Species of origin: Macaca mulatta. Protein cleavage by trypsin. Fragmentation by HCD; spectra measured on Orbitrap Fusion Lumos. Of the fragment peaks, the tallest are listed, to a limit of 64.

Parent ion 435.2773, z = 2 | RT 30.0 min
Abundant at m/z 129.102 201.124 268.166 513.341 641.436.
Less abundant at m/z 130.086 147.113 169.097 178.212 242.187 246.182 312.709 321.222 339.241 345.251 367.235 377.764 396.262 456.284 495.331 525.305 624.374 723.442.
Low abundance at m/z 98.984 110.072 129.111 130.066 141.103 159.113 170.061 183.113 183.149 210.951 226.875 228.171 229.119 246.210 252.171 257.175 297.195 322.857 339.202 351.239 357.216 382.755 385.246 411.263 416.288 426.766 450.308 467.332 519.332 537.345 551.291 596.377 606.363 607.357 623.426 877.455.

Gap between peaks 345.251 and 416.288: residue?
The gap equals 71.037 and corresponds to alanine (A), which has a residue mass of 71.037.

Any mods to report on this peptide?
None to report.

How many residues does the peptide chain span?
The peptide is 8 residues long.

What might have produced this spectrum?
DLKPAVVK
ID confidence: very strong
Alternative assignments: nothing close

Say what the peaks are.
129.102: y(1)-18; 513.341: y(5); 201.124: a(2); 641.436: y(6); 268.166: int(PAV); 147.113: y(1); 624.374: b(6); 367.235: int(PAVV); 130.086: y(1)-17; 246.182: y(2); 321.222: y(6)^2; 396.262: int(KPAV); 377.764: y(7)^2; 169.097: int(PA); 339.241: int(LKP); 525.305: b(5); 242.187: int(LK); 345.251: y(3); 312.709: y(6)-17^2; 723.442: b(7); 229.119: b(2); 426.766: precursor-17^2; 416.288: y(4); 228.171: y(2)-18; 339.202: b(3)-18; 357.216: b(3); 141.103: int(PA-28); 257.175: y(5)^2; 596.377: a(6); 606.363: b(6)-18; 297.195: int(KPA)

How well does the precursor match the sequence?
Using the theoretical m/z of 435.2764, one obtains an error of +2.1 ppm.

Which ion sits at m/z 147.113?
The ion observed at m/z 147.113 is y(1). It represents the last residue (K), charge 1+.

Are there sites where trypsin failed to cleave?
Zero.

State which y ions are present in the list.
y1, y2, y3, y4, y5, y6 and y7.